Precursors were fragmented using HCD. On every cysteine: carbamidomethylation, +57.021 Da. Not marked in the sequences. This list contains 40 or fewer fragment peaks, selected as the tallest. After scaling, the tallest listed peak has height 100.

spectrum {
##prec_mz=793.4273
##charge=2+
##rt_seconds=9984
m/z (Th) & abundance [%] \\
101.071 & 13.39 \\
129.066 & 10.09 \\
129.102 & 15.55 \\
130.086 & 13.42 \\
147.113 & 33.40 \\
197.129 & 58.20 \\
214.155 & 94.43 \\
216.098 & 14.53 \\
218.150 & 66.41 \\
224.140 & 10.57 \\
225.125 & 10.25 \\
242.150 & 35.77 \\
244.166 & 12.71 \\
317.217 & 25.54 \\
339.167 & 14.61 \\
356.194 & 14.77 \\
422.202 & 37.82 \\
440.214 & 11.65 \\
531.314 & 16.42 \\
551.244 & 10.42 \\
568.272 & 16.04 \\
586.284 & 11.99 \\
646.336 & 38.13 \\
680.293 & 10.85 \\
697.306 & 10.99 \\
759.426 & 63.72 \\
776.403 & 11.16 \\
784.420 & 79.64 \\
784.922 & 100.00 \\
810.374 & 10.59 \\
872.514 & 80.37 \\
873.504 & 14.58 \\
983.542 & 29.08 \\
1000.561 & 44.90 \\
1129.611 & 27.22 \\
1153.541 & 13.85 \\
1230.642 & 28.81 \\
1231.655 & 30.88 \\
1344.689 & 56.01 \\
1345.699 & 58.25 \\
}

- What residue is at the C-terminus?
  K, lysine.

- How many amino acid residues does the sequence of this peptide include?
  Number of residues: 14.

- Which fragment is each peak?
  {"y(1)": 147.113, "y(2)": 218.150, "y(3)": 317.217, "y(5)": 531.314, "y(6)": 646.336, "y(7)": 759.426, "y(8)": 872.514, "y(9)": 1000.561, "y(10)": 1129.611, "y(11)": 1230.642, "y(12)": 1344.689, "b(2)": 242.150, "b(3)": 356.194, "b(5)": 586.284, "y(1)-H2O": 129.102, "y(1)-NH3": 130.086, "y(9)-NH3": 983.542, "b(2)-H2O": 224.140, "b(2)-NH3": 225.125, "b(3)-NH3": 339.167, "b(4)-NH3": 440.214, "b(5)-H2O": 568.272, "b(6)-NH3": 697.306, "b(10)-NH3": 1153.541, "a(1)": 101.071, "a(2)": 214.155, "parent-H2O^2+": 784.420, "parent-NH3^2+": 784.922, "internal-NT": 216.098, "y(11) M+1": 1231.655, "y(12) M+1": 1345.699}

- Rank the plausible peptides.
  QLNTEQLLDDVVAK
Match probability: 99%

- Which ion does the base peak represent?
  That's parent-NH3^2+ at m/z 784.922, in other words the whole peptide after loss of ammonia.

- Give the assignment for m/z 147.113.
  That peak, m/z 147.113, is y(1): the last residue (K), charge 1+.

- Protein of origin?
  UAP56-interacting factor (FYTTD1, Q96QD9), residues 202 to 215.